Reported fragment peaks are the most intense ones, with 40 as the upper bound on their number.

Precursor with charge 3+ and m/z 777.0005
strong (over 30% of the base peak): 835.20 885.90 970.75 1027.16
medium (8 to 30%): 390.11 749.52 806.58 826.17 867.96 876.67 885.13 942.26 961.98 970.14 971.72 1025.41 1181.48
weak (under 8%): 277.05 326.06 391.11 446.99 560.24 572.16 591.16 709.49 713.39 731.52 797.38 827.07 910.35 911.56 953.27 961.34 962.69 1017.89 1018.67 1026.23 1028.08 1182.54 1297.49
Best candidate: M[+15.9949]EIGITGGEEDGVDNSHVSHTE
Estimated confidence: confident
Next best: none in contention
Matched intensity: 63%
Backbone bonds with an ion: 11 of 21
From protein: Fructose-bisphosphate aldolase (fba1, P36580)
Residues: 172-193
Protein's organism: Schizosaccharomyces pombe
Neutral mass: 2327.980 Da
Fragment matches: y5 at 572.16 | y8 at 910.35 | y9 at 1025.41 | y11 at 1181.48 | y11^2 at 591.16 | y13^2 at 713.39 | y15^2 at 806.58 | y16^2 at 835.20 | y17^2 at 885.13 | y18^2 at 942.26 | y19^2 at 970.75 | y20^2 at 1027.16 | b2 at 277.05 | b3 at 390.11 | b5 at 560.24 | y15-H2O^2 at 797.38 | y19-H2O^2 at 961.34 | y20-H2O^2 at 1017.89 | y16-H2O^2 or y16-NH3^2 at 826.17 | y17-H2O^2 or y17-NH3^2 at 876.67 | b3 isotope at 391.11 | y9 isotope at 1026.23 | y11 isotope at 1182.54

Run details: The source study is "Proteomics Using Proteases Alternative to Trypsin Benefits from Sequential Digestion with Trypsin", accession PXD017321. The sample was obtained from Schizosaccharomyces pombe OY26. Experimental condition: strain: oy26; material: whole cell lysate; extract: in-gel digest with GluC. Peptides were produced with Glu-C as the protease. Mass spectrometer: LTQ Orbitrap Elite. Fragmentation method: CID. Low-resolution MS/MS; allow 0.5 m/z on fragment masses.